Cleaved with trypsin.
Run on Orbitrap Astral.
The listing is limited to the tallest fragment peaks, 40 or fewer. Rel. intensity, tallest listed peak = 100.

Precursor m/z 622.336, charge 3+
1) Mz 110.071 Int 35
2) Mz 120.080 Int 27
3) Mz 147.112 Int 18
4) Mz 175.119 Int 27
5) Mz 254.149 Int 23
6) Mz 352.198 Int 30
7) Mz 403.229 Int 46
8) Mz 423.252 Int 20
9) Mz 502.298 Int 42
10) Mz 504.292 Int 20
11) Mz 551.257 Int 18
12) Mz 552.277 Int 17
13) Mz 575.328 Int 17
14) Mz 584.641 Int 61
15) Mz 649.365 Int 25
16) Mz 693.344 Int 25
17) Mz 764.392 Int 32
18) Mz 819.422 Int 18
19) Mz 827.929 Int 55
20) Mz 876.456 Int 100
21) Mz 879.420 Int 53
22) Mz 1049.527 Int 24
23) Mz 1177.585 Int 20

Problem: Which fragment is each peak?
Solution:
  175.119 y1
  403.229 y3
  502.298 y4
  649.365 y5
  764.392 y6
  879.420 y7
  1049.527 y9
  1177.585 y10
  693.344 y12++
  827.929 y15++
  876.456 y16++
  584.641 y16+++
  819.422 y15-NH3++
  254.149 internal PGV
  504.292 internal PGVLH
  575.328 internal PGVLHA
  110.071 Imm-H
  120.080 Imm-F

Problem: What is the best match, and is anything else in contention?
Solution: IPGVLHAQGLDDFVVER - 99%